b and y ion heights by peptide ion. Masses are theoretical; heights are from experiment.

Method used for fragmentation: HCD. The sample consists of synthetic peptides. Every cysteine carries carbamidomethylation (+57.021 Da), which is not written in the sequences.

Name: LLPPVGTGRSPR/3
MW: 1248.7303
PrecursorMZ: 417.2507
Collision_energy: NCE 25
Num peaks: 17
175.119 1 y1
180.106 1 y3++
227.175 7 b2
272.172 1 y2
286.667 1 y5++
324.228 1 b3
359.204 1 y3
365.701 1 y7++
415.236 2 y8++
463.762 32 y9++
512.288 100 y10++
568.830 2 y11++
572.326 1 y5
673.374 1 y6
730.395 1 y7
829.464 1 y8
926.517 1 y9

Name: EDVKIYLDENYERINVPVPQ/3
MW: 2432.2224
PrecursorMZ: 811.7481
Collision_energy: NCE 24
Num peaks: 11
147.076 13 y1
244.129 100 y2
440.250 3 y4
585.324 1 b5
729.373 2 y12++
947.963 4 b15++
997.497 13 b16++
1046.023 4 b17++
1095.084 34 y18++
1095.557 87 b18++
1144.084 3 b19++

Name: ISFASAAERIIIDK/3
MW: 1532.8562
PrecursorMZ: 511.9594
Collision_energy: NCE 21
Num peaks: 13
147.113 3 y1
201.123 24 b2
262.140 1 y2
348.192 1 b3
375.224 1 y3
419.229 1 b4
479.290 2 y8++
514.809 4 y9++
558.325 16 y10++
593.843 24 y11++
667.377 100 y12++
694.383 1 b13++
710.893 80 y13++

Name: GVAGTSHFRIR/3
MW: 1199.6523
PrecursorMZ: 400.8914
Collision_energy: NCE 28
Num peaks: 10
157.097 9 b2
175.119 5 y1
228.134 1 b3
364.719 1 y5++
408.235 2 y6++
458.759 3 y7++
487.270 21 y8++
513.778 5 b10++
522.789 100 y9++
757.363 1 b8

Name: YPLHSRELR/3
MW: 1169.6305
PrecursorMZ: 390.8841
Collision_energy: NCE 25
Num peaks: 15
175.119 3 y1
261.123 2 b2
287.177 1 y4++
288.203 2 y2
330.693 4 y5++
374.207 1 b3
377.703 1 b6++
399.222 21 y6++
417.246 1 y3
442.225 1 b7++
455.764 38 y7++
504.291 100 y8++
511.266 1 b4
660.379 1 y5
797.438 1 y6

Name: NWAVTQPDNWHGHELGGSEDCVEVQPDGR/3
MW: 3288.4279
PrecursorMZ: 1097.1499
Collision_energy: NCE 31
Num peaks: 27
175.119 4 y1
232.140 51 y2
301.130 99 b2
372.167 100 b3
444.220 40 y4
471.235 19 b4
572.279 23 y5
572.283 23 b5
671.347 15 y6
700.341 4 b6
797.394 4 b7
800.390 13 y7
899.458 5 y8
970.924 4 y18++
1039.453 8 y19++
1059.489 18 y9
1132.493 5 y20++
1174.516 10 y10
1189.514 14 y21++
1295.554 43 y23++
1390.590 6 y12
1410.107 18 y25++
1459.642 9 y26++
1495.160 9 y27++
1504.633 12 y14
1617.717 5 y15
1940.840 4 y18

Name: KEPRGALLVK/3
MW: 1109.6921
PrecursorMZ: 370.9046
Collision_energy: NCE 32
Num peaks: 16
147.113 100 y1
246.181 30 y2
258.145 4 b2
320.182 5 b6++
359.265 5 y3
376.724 26 b7++
427.285 73 y8++
433.266 14 b8++
472.349 2 y4
482.801 6 b9++
491.806 17 y9++
600.408 2 y6
639.357 5 b6
752.441 38 b7
756.509 1 y7
865.525 24 b8

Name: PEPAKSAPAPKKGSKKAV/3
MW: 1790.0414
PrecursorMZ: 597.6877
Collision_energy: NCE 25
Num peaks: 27
118.086 1 y1
189.123 2 y2
227.103 37 b2
317.218 3 y3
324.155 1 b3
359.235 2 y7++
395.193 1 b4
425.227 1 b9++
471.808 7 y9++
523.287 2 b5
537.801 2 b11++
555.853 3 y11++
589.367 4 y6
591.372 3 y12++
601.848 2 b12++
634.888 10 y13++
698.935 7 y14++
717.462 4 y7
734.454 5 y15++
737.922 4 b15++
782.980 100 y16++
801.970 4 b16++
847.502 4 y17++
849.446 2 b9
942.609 3 y9
1110.699 4 y11
1268.769 1 y13

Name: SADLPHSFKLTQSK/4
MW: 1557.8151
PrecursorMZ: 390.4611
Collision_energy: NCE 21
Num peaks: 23
147.113 1 y1
159.076 18 b2
234.145 1 y2
274.103 3 b3
288.671 2 y5++
352.719 1 y6++
359.201 1 y9+++
362.203 4 y3
391.552 24 y10+++
426.253 1 y7++
429.247 11 y11+++
463.251 5 y4
467.589 71 y12+++
469.769 7 y8++
491.268 35 y13+++
538.298 8 y9++
576.335 6 y5
586.825 100 y10++
643.367 8 y11++
700.880 6 y12++
704.430 1 y6
851.499 1 y7
938.531 4 y8

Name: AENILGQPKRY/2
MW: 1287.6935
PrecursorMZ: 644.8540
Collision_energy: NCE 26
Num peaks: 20
182.081 6 y1
201.087 12 b2
315.130 48 b3
338.182 10 y2
374.709 1 y6++
428.214 38 b4
431.251 7 y7++
487.793 9 y8++
541.298 13 b5
544.814 49 y9++
554.317 12 b10++
563.330 68 y4
598.320 4 b6
609.336 10 y10++
691.389 12 y5
726.378 8 b7
748.410 100 y6
861.494 86 y7
974.578 12 y8
1088.621 12 y9